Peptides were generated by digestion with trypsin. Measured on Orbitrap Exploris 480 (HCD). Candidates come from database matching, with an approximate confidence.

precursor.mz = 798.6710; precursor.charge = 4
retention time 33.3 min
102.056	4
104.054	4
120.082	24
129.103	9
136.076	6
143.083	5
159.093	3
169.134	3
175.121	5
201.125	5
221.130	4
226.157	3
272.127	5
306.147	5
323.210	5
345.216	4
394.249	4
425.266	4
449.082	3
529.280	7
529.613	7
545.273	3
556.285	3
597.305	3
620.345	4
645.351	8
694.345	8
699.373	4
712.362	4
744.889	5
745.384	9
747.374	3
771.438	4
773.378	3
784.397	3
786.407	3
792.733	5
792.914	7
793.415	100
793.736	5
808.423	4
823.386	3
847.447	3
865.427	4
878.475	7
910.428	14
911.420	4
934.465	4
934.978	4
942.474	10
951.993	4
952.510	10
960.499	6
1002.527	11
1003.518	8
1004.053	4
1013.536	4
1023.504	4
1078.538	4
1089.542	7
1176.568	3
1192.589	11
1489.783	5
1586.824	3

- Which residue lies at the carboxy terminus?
  Arginine, i.e. R.

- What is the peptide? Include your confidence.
  AAELAKDGWFVTFGIPPKAPETGYGYIHR, confident

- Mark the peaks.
  immonium E 102.06
immonium F 120.08
immonium Y 136.08
b2 143.08
immonium W 159.09
y1 175.12
internal VT 201.13
internal PK 226.16
b3 272.13
internal TFG 306.15
internal PPK 323.21
internal PPKA 394.25
y3 425.27
y14(3+) 529.28
y14(3+) iso1 529.61
b10(2+) 545.27
internal PPKAPE 620.35
y5 645.35
b7 699.37
y13(2+) 744.89
b14(2+) 747.37
y14(2+) 793.42
y6 808.42
y7 865.43
y16(2+) 878.48
b9 942.47
y17(2+) 951.99
y18(2+) 1002.53
b10 1089.54
y10 1192.59

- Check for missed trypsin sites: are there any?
  2 (after K6 and K18).

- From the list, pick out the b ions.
  b2, b3, b7, b9, b10 and b14.